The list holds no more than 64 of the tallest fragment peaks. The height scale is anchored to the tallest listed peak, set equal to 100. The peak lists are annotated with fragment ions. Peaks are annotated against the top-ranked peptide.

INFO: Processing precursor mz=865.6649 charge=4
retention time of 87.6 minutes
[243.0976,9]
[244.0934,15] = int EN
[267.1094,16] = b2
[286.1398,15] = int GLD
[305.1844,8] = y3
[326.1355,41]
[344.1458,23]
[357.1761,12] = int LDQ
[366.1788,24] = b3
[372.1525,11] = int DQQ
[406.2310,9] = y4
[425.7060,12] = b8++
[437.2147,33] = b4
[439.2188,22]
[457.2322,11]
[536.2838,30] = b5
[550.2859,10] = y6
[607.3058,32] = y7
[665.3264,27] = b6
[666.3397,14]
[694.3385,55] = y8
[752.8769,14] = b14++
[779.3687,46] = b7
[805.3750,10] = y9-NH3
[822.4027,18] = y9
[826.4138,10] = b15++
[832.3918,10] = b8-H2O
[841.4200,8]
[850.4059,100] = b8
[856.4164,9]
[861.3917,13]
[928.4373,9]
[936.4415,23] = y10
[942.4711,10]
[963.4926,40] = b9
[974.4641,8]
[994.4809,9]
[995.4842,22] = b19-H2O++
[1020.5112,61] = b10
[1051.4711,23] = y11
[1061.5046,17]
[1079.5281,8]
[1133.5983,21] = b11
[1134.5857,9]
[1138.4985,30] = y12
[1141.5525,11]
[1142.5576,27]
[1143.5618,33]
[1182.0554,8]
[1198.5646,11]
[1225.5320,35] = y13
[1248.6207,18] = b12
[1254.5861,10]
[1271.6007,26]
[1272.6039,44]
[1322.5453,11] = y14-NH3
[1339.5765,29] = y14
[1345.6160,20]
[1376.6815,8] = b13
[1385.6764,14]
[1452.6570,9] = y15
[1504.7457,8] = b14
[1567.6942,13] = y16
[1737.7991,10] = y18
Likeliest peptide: (+42.01)-SHVAVENALGLDQQFAGLDLNSSDNQSGGSTASK
Posterior probability: 99%
Other candidates: none
PTMs: acetylation on the N-terminus
Formula: C143H227N43O57
Mass error: +3.4 ppm
Cleavages seen: 28 of 33
Species: Homo sapiens
Stretches of unproven order: S1-H2, G17-L18, G29-S30, A32-K34

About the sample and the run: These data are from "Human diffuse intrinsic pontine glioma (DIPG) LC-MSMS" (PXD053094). The sample was prepared from Homo sapiens. Sample details: material: anti-Flag immunoprecipitate from whole-cell lysate; extract: Flag affinity pull-down, SDS-PAGE gel bands. Proteolysis was carried out with trypsin. Precursors were fragmented using HCD; instrument: Q Exactive HF.